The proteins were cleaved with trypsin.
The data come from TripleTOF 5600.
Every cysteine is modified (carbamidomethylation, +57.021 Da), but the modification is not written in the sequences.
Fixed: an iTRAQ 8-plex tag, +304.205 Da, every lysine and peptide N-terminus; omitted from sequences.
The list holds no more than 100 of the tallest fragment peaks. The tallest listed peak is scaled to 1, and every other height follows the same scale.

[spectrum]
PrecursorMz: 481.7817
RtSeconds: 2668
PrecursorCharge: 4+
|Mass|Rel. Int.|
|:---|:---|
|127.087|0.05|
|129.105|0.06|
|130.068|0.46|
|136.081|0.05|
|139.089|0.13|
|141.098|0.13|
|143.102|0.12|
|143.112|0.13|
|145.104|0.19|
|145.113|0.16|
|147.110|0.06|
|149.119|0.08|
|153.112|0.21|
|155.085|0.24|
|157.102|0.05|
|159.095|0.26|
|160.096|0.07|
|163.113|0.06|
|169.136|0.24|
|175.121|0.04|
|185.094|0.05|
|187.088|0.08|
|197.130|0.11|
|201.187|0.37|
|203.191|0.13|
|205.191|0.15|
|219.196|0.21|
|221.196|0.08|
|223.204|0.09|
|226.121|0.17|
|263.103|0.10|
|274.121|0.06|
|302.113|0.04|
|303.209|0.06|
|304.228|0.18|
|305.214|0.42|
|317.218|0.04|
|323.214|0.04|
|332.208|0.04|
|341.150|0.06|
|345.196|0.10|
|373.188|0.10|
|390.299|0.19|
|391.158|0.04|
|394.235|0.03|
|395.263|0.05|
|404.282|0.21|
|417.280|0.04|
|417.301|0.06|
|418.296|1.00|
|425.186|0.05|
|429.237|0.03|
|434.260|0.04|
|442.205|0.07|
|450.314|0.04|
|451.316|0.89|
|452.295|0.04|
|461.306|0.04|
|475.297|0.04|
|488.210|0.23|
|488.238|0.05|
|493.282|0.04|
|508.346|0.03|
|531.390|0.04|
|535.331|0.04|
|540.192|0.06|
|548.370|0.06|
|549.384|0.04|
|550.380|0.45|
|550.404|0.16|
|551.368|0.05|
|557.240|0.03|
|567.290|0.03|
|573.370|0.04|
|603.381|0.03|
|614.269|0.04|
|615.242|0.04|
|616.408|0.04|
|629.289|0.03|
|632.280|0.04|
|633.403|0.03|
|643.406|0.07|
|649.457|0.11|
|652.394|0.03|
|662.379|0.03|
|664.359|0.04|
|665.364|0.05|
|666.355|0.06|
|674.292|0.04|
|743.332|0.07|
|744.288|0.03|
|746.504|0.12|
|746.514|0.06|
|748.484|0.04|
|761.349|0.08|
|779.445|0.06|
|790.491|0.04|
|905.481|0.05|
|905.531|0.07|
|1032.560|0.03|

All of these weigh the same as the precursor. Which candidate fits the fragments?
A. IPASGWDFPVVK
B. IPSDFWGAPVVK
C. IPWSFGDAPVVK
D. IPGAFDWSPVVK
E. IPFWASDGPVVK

D, sequence IPGAFDWSPVVK. In terms of matched b and y ions, the counts are 5 for A, 5 for B, 5 for C, 8 for D and 5 for E.

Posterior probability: 99%
Ion assignments: immonium W (159.095), cleaved tag (305.214), int. PGAF (373.188), a1 (390.299), int. GAFD (391.158), y5^2 (417.280), b1 (418.296), y1 (451.316), int. PGAFD (488.210), y2 (550.380), b4 (643.406), y3 (649.457), int. PGAFDW (674.292), y4 (746.504), b5 (790.491)